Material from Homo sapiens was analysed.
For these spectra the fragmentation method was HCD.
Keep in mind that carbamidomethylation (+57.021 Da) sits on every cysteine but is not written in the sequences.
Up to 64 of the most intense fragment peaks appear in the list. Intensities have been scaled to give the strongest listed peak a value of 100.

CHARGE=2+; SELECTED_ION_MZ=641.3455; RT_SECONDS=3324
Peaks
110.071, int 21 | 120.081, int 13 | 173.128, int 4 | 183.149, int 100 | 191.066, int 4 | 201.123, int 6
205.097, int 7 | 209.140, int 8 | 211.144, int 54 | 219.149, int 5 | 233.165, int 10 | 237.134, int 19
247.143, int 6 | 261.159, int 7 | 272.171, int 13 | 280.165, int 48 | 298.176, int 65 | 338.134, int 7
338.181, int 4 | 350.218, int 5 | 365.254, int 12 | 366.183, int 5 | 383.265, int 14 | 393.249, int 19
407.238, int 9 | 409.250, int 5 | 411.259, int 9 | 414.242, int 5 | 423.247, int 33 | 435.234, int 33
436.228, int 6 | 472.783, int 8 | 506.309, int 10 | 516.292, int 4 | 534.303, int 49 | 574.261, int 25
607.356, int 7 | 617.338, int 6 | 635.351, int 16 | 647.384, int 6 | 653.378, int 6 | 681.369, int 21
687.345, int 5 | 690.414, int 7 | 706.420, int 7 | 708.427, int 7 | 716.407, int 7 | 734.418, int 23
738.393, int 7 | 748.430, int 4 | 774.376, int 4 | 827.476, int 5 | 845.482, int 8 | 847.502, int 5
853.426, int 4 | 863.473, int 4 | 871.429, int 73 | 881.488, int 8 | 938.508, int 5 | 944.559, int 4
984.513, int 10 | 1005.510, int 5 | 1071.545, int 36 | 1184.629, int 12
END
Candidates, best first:
1. PLSLPSLHVFGD, very high, 99%
Modified residues: none
Elemental formula: C60H92N14O17
Calculated mass: 1280.6765 Da
Mass error: -0.0 ppm
Matched intensity: 80%
Protein: Esterase OVCA2 (OVCA2, Q8WZ82)
Position in protein: 166-177
Measured neutral mass: 1280.676 Da
Matched peaks:
Imm-H	110.071
Imm-F	120.081
int(LS-28)	173.128
a2	183.149
y2	191.066
int(LS)	201.123
int(FG)	205.097
int(HV-28)	209.140
b2	211.144
int(VF-28)	219.149
int(HV)	237.134
int(VF)	247.143
b3-18	280.165
b3	298.176
y3	338.134
int(SLH)	338.181
int(LHV)	350.218
a4	383.265
b4-18	393.249
b4	411.259
b8-18^2	414.242
b8^2	423.247
int(PSLH)	435.234
b9^2	472.783
int(PSLHV)	534.303
y5	574.261
int(PSLHVF)	681.369
y6	687.345
b7-18	690.414
b7	708.427
y7	774.376
b8-18	827.476
b8	845.482
y8-18	853.426
y8	871.429
b9	944.559
y9	984.513
y10	1071.545
y11	1184.629